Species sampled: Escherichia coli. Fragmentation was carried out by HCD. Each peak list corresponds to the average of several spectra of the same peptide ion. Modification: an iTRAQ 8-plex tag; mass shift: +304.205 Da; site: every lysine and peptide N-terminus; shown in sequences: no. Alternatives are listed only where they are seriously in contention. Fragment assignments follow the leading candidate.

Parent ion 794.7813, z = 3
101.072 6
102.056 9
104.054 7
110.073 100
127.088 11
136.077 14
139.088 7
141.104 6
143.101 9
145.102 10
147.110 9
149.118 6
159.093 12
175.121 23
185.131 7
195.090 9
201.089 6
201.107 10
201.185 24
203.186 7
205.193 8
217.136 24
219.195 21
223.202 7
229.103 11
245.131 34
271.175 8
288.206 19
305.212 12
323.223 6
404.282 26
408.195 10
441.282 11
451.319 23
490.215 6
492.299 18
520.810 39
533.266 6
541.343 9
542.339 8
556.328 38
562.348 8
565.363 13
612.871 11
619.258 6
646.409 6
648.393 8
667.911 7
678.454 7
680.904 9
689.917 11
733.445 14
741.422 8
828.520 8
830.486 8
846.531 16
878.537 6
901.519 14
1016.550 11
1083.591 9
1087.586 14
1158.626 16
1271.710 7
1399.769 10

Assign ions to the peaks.
175.121 y(1) +R, 533.266 y(5), 830.486 y(8) +ALL, 901.519 y(9) +A, 1016.550 y(10) +D, 1087.586 y(11) +A, 1158.626 y(12) +A, 1271.710 y(13) +L, 1399.769 y(15) +GA, 404.282 b(1) +V, 646.409 b(3) +LE, 733.445 b(4) +S, 846.531 b(5) +L, 492.299 b(6)^2 +H, 520.810 b(7)^2 +G, 556.328 b(8)^2 +A, 612.871 b(9)^2 +L, 648.393 b(10)^2 +A, 741.422 b(12)^2 +AD, 828.520 b(5)-H2O, 185.131 AL internal, 195.090 HG internal, 201.089 AE internal, 102.056 Imm-E, 110.073 Imm-H, 305.212 cleaved tag

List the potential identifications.
VLESLHGALAADAALLSAAER
Chance of being right: 0.99
Other candidates: none in contention

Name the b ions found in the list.
b1, b3, b4, b5, b6, b7, b8, b9, b10 and b12.